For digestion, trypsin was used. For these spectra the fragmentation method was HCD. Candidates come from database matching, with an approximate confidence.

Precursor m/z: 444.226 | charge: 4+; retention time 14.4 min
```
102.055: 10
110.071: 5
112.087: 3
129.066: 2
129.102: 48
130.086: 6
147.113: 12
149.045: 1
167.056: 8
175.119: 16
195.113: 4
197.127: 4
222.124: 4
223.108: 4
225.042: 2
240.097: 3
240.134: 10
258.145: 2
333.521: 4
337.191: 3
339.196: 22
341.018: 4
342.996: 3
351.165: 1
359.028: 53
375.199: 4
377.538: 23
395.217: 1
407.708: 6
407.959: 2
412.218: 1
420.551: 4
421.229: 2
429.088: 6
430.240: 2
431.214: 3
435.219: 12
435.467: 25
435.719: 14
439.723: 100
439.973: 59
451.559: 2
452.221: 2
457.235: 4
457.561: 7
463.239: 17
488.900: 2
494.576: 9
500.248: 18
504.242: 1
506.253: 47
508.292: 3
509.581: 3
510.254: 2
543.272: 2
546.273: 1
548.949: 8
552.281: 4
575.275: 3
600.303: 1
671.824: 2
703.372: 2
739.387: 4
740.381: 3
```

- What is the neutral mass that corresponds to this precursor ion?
  It is 1772.875 Da, since (m/z − 1.00728) × 4 gives that value.

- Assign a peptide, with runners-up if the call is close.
  EKEQEDRRKAEAER [near certain, 99%]

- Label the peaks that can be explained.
    102.055 a1
  112.087 immonium R-NH3
  175.119 y1
  240.134 b2-H2O
  258.145 b2
  339.196 y8+++
  375.199 y3
  377.538 y9+++
  420.551 y10+++
  421.229 y7-H2O++
  430.240 y7++
  439.723 precursor-H2O++++
  439.973 precursor-NH3++++
  463.239 y11+++
  504.242 y4
  506.253 y12+++
  508.292 y8++
  548.949 y13+++
  575.275 y5
  600.303 b9++
  703.372 y6